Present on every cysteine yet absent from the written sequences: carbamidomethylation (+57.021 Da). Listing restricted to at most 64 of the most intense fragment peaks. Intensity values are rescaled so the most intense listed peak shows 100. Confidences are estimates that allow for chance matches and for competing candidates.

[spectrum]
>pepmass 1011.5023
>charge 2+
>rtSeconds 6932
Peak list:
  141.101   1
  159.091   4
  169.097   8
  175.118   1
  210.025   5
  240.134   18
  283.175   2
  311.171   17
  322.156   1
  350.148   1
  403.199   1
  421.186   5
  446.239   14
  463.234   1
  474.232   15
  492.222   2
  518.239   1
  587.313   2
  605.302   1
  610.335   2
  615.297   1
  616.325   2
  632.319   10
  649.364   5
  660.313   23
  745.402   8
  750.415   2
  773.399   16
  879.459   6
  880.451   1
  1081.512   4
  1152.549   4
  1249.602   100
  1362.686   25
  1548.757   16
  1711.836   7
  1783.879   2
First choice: PAAAYWLPASDETPLYTR (0.99)
Chemical formula: C94H136N22O28 | Calculated monoisotopic mass: 2020.9894 Da | Precursor error: +0.3 ppm | Bonds covered: 12 of 17 | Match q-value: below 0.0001 | Protein's organism: Pseudomonas aeruginosa
Fragment matches: a2+ at 141.101, imm. W at 159.091, b2+ at 169.097, y1+ at 175.118, b3+ at 240.134, a4+ at 283.175, b4+ at 311.171, internal YW-CO at 322.156, internal YW at 350.148, internal AYW at 421.186, a5+ at 446.239, internal YWL at 463.234, b5+ at 474.232, internal AAYW at 492.222, a6+ at 632.319, y5+ at 649.364, b6+ at 660.313, a7+ at 745.402, y6+ at 750.415, b7+ at 773.399, y7+ at 879.459, y9+ at 1081.512, y10+ at 1152.549, y11+ at 1249.602, y12+ at 1362.686, y13+ at 1548.757, y14+ at 1711.836

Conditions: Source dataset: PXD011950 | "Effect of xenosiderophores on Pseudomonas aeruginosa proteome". Sample species: Pseudomonas aeruginosa PAO1. Sample conditions: strain: PAO1; material: cell lysate; medium: iron-starvation medium. Proteins were proteolysed with trypsin. Tandem mass spectra were obtained on Q Exactive.